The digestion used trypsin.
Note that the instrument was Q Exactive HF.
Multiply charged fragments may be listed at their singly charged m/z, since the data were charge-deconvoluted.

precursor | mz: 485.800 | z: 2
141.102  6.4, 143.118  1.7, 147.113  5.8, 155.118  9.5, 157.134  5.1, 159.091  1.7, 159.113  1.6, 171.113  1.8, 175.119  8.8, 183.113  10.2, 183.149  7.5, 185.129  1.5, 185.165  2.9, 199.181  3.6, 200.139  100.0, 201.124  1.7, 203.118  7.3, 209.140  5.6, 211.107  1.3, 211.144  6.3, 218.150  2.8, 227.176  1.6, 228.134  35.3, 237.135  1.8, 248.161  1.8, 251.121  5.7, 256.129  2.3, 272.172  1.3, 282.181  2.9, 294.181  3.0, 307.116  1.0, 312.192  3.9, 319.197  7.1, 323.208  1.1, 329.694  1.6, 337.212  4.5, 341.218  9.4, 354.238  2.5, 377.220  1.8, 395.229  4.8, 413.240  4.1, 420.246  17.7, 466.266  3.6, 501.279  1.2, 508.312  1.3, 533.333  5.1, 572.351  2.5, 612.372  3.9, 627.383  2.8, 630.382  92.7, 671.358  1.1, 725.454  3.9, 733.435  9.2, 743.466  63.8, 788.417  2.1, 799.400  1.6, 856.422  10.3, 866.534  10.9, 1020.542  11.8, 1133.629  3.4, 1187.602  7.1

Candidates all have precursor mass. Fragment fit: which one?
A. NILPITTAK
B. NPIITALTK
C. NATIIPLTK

A
The counts of b and y ions that match are 9 for A, 3 for B and 2 for C.

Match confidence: 99%
Interpreted peaks: 147.113 -> y1, 183.149 -> int. LP-CO, 199.181 -> int. IL-CO, 200.139 -> a2, 201.124 -> y2-NH3, 211.107 -> b2-NH3, 211.144 -> int. LP, 218.150 -> y2, 227.176 -> int. IL, 228.134 -> b2, 294.181 -> int. PIT-H2O, 312.192 -> int. PIT, 319.197 -> y3, 323.208 -> b3-H2O, 341.218 -> b3, 413.240 -> int. PITT, 420.246 -> y4, 533.333 -> y5, 612.372 -> y6-H2O, 630.382 -> y6, 725.454 -> y7-H2O, 743.466 -> y7